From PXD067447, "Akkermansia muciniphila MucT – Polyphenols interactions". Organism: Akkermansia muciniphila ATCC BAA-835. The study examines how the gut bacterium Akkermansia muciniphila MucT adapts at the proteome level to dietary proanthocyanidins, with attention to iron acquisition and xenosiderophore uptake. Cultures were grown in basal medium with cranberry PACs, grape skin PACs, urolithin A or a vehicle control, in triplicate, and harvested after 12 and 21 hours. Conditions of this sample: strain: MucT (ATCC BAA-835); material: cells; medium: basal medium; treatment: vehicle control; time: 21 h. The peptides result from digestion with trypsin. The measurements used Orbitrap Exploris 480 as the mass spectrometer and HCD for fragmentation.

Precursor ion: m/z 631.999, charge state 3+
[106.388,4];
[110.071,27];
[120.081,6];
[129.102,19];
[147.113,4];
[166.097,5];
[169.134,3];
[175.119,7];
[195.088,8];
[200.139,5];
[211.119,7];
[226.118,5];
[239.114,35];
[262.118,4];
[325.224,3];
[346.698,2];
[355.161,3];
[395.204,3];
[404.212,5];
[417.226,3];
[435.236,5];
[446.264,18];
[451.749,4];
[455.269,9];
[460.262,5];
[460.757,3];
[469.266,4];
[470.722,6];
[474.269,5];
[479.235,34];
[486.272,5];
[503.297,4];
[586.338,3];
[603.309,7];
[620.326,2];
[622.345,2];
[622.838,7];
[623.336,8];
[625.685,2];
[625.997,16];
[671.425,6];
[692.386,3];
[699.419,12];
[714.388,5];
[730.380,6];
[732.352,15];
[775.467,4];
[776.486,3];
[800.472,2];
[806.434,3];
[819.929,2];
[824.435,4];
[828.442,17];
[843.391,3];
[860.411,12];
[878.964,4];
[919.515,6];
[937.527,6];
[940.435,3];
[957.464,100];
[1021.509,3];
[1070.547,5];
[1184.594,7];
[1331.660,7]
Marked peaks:
175.119  y1 +R
474.269  y4 +AVE
603.309  y5 +E
732.352  y6 +E
860.411  y7 +Q
957.464  y8 +P
479.235  y8^2
1070.547  y9 +I
1184.594  y10 +N
1331.660  y11 +F
730.380  y12^2 +K
828.442  y14^2 +PV
878.964  y15^2 +T
239.114  b2 +HT
435.236  b4 +PV
824.435  b7 +KFN
937.527  b8 +I
469.266  b8^2
843.391  y7-NH3
940.435  y8-NH3
470.722  y8-NH3^2
819.929  y14-NH3^2
417.226  b4-H2O
692.386  b6-H2O
346.698  b6-H2O^2
806.434  b7-H2O
404.212  b7-NH3^2
919.515  b8-H2O
460.262  b8-H2O^2
460.757  b8-NH3^2
211.119  a2
625.997  parent-H2O^3
226.118  PQ internal
262.118  FN internal
325.224  PVK internal
355.161  PQE internal
503.297  KFNI internal
586.338  PVKFN internal
699.419  PVKFNI internal
110.071  immonium H
120.081  immonium F
Best match: HTPVKFNIPQEEAVER 99%
PTMs: none
Molecular formula: C84H132N24O26
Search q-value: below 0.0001
Source protein: 4-hydroxy-3-methylbut-2-en-1-yl diphosphate synthase (flavodoxin) (ispG, B2UKT9)
Position in protein: 555-570
Taxon: Akkermansia muciniphila
Stretches of unproven order: P3-V4, A13-E15